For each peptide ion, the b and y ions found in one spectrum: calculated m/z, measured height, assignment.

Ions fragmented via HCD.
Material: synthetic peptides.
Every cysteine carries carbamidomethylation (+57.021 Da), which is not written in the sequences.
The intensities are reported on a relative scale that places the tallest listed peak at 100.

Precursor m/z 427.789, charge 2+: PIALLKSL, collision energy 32
132.102	44	y1
211.144	96	b2
219.134	52	y2
282.181	97	b3
347.229	100	y3
395.265	57	b4
460.313	50	y4
508.349	8	b5
573.397	18	y5
644.434	79	y6
757.518	17	y7

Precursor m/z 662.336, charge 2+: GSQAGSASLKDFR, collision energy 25
322.187	100	y2
590.309	12	y11²⁺
980.516	38	y9
1002.485	75	b11
1051.553	25	y10

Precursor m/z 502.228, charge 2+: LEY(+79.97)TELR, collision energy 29
175.119	13	y1
243.134	27	b2
288.203	22	y2
417.246	6	y3
445.686	8	y6²⁺
486.164	7	b3
518.293	19	y4
587.211	1	b4
716.254	2	b5
761.323	100	y5
890.366	66	y6

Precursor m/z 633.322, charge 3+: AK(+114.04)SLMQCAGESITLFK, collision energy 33
147.113	26	y1
204.136	8	y3²⁺
294.181	19	y2
314.182	11	b2
323.173	8	b5²⁺
387.202	11	b6²⁺
407.265	14	y3
467.218	7	b7²⁺
508.313	31	y4
514.298	33	b4
621.397	9	y5
645.339	47	b5
708.429	39	y6
773.397	26	b6
837.472	18	y7
894.493	100	y8
933.428	10	b7
965.530	45	y9
1125.561	26	y10

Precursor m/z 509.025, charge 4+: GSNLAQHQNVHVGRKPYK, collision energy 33
145.061	27	b2
147.113	17	y1
259.104	16	b3
310.176	4	y2
372.188	5	b4
407.229	17	y3
424.261	7	y7²⁺
442.586	2	y11³⁺
443.225	3	b5
488.272	47	y12³⁺
492.791	24	y8²⁺
500.259	15	b14³⁺
530.959	7	y13³⁺
535.324	4	y4
542.325	7	y9²⁺
542.957	15	b15³⁺
554.638	94	y14³⁺
592.332	58	y15³⁺
599.346	20	y10²⁺
629.663	2	b17³⁺
630.347	35	y16³⁺
643.323	2	b12²⁺
659.357	5	y17³⁺
663.375	43	y11²⁺
731.905	100	y12²⁺
748.446	35	y6
749.885	2	b14²⁺
795.934	23	y13²⁺
831.453	43	y14²⁺
847.515	30	y7
984.574	16	y8
1083.642	3	y9
1197.685	5	y10
1325.744	2	y11